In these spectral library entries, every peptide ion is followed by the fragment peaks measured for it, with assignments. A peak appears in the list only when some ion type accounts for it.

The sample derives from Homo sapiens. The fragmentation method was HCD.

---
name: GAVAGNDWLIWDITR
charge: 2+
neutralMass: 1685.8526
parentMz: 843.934
mz_values: [129.066, 143.118, 159.092, 171.113, 175.119, 200.140, 228.134, 230.078, 243.108, 259.141, 271.177, 276.166, 287.100, 299.171, 302.113, 358.135, 389.251, 415.198, 416.156, 453.209, 504.278, 528.277, 567.248, 568.238, 585.262, 690.356, 754.315, 771.348, 803.440, 867.391, 916.525, 1102.602, 1217.630, 1331.673, 1371.670, 1388.693, 1459.729]
intensity_values: [3.2, 3.5, 4.0, 7.7, 14.5, 6.6, 73.8, 2.4, 2.6, 2.6, 4.2, 15.9, 2.1, 12.8, 3.5, 15.1, 31.5, 7.6, 3.2, 7.9, 38.5, 2.7, 2.6, 15.0, 3.5, 100.0, 2.5, 2.7, 89.3, 3.2, 69.6, 52.4, 32.1, 29.2, 9.1, 69.5, 43.4]
ion: ["b2", "int. AV-CO", "immonium W", "int. AV", "y1", "a3", "b3", "int. ND", "int. AGN", "y2-NH3", "a4", "y2", "int. GND", "b4", "int. DW", "int. AGND", "y3", "int. DWL", "int. NDW", "b6-NH3", "y4", "int. DWLI", "b7-H2O", "b7-NH3", "b7", "y5", "b8-NH3", "b8", "y6", "b9-NH3", "y7", "y8", "y9", "y10", "y11-NH3", "y11", "y12"]
ID confidence: 99%

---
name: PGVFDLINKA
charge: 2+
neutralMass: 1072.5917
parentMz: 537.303
mz_values: [84.081, 86.097, 87.056, 120.081, 127.087, 129.102, 155.081, 157.097, 199.180, 201.123, 218.150, 226.154, 227.176, 228.134, 229.118, 243.145, 254.150, 263.102, 315.166, 332.192, 341.218, 342.202, 356.229, 362.171, 373.224, 376.187, 401.219, 419.191, 428.250, 445.276, 456.246, 475.256, 484.268, 489.271, 498.234, 516.245, 528.791, 558.362, 601.337, 611.312, 629.330, 656.361, 673.387, 714.414, 742.410, 803.435, 820.455, 856.455, 919.526, 958.530, 959.521, 976.544]
intensity_values: [15.0, 39.9, 4.3, 9.7, 14.8, 65.8, 100.0, 2.5, 1.2, 6.3, 30.1, 19.0, 1.4, 6.0, 3.4, 31.5, 50.3, 3.4, 8.4, 28.7, 1.4, 3.1, 2.9, 4.7, 10.1, 13.7, 9.6, 5.3, 3.7, 9.3, 1.5, 3.3, 2.7, 3.5, 18.0, 26.5, 6.5, 11.2, 8.2, 4.4, 15.2, 4.3, 9.7, 6.0, 5.5, 6.2, 23.0, 3.8, 7.2, 1.3, 6.2, 19.7]
ion: ["immonium K-NH3", "immonium L/I", "immonium N", "immonium F", "a2", "int. GV-CO", "b2", "int. GV", "int. LI-CO", "y2-NH3", "y2", "a3", "int. LI", "int. IN", "int. DL", "int. NK", "b3", "int. FD", "y3-NH3", "y3", "int. LIN", "int. DLI", "int. INK", "int. VFD", "a4", "int. FDL", "b4", "int. GVFD", "y4-NH3", "y4", "int. DLIN", "int. VFDL", "b9-NH3²⁺", "int. FDLI", "b5-H2O", "b5", "parent-NH3²⁺", "y5", "a6", "b6-H2O", "b6", "y6-NH3", "y6", "a7", "b7", "y7-NH3", "y7", "b8", "y8", "y9-H2O", "y9-NH3", "y9"]
ID confidence: 99%

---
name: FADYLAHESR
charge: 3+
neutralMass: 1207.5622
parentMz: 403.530
mz_values: [110.072, 120.082, 136.076, 159.078, 175.120, 187.072, 191.119, 209.106, 219.115, 251.104, 262.153, 264.633, 279.098, 300.151, 338.150, 350.137, 356.693, 391.196, 438.223, 486.733, 495.737, 528.253, 531.255, 582.269, 599.292, 712.372, 875.432]
intensity_values: [8.2, 100.0, 32.6, 1.2, 17.8, 2.5, 18.1, 3.1, 3.5, 22.7, 12.2, 8.7, 13.9, 9.4, 2.1, 8.5, 9.8, 11.1, 10.9, 2.2, 13.3, 25.6, 17.0, 3.2, 42.0, 16.2, 2.5]
ion: ["immonium H", "immonium F", "immonium Y", "int. AD-CO", "y1", "int. AD", "a2", "int. AH", "b2", "int. DY-CO", "y2", "y4²⁺", "int. DY", "y5²⁺", "int. AHE", "int. ADY", "y6²⁺", "y3", "y7²⁺", "y8-H2O²⁺", "y8²⁺", "y4", "y9²⁺", "y5-NH3", "y5", "y6", "y7"]
ID confidence: 99%

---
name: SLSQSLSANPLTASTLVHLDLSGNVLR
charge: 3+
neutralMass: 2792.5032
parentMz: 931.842
mz_values: [159.077, 173.128, 175.119, 201.123, 216.098, 270.144, 285.120, 288.155, 294.180, 303.129, 312.192, 398.205, 416.214, 485.239, 598.323, 645.367, 758.459, 848.475, 873.475, 953.542, 986.563, 1010.563, 1089.602, 1123.622, 1146.148, 1189.656, 1222.693, 1523.845]
intensity_values: [5.0, 50.0, 15.1, 42.6, 34.5, 9.8, 12.4, 9.4, 13.3, 6.7, 7.7, 13.0, 9.7, 10.1, 12.1, 11.5, 12.6, 13.7, 40.3, 100.0, 26.9, 44.4, 80.2, 72.8, 35.2, 46.1, 37.5, 14.6]
ion: ["int. SA", "a2", "y1", "b2", "int. SQ", "b3-H2O", "int. SQS-H2O", "b3", "int. PLT-H2O", "int. SQS", "int. PLT", "b4-H2O", "b4", "b5-H2O", "b6-H2O", "y6", "y7", "y16²⁺", "y8", "y18²⁺", "y9", "y19²⁺", "y21²⁺", "y10", "y22²⁺", "y23²⁺", "y11", "y14"]
ID confidence: 99%

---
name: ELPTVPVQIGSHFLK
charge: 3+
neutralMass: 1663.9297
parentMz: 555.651
mz_values: [110.072, 120.081, 129.102, 130.086, 147.113, 169.133, 171.112, 173.128, 181.097, 183.113, 197.128, 199.108, 200.138, 201.123, 215.139, 225.123, 228.134, 243.134, 260.196, 280.165, 298.176, 325.188, 344.692, 395.227, 407.265, 429.186, 456.753, 474.943, 494.296, 522.293, 544.327, 563.325, 604.349, 612.859, 622.355, 631.352, 663.384, 688.377, 711.909, 801.457, 912.495, 1028.588, 1125.643]
intensity_values: [3.2, 14.5, 10.7, 4.3, 14.9, 14.6, 10.8, 3.8, 54.7, 1.8, 40.9, 23.2, 4.9, 2.4, 100.0, 10.4, 5.4, 14.9, 3.6, 41.4, 15.3, 17.8, 5.8, 5.8, 4.4, 4.6, 10.0, 31.7, 13.2, 3.6, 3.3, 55.3, 3.1, 17.4, 15.5, 11.1, 4.4, 45.3, 14.6, 45.7, 10.9, 4.9, 58.0]
ion: ["immonium H", "immonium F", "y1-H2O", "y1-NH3", "y1", "int. VP-CO", "int. IG", "int. TV-CO", "int. PT-H2O", "int. TV-H2O", "int. VP", "int. PT", "int. VQ-CO", "int. TV", "a2", "b2-H2O", "int. VQ", "b2", "y2", "int. PTV-H2O", "int. PTV", "int. PVQ", "y6²⁺", "int. PTVP", "y3", "int. GSHF", "y8-NH3²⁺", "y13³⁺", "int. PTVPV", "b5-H2O", "y4", "y10²⁺", "y11-NH3²⁺", "y11²⁺", "int. PTVPVQ", "y5", "y12²⁺", "y6", "y13²⁺", "y7", "y8-NH3", "y9", "y10"]
ID confidence: 99%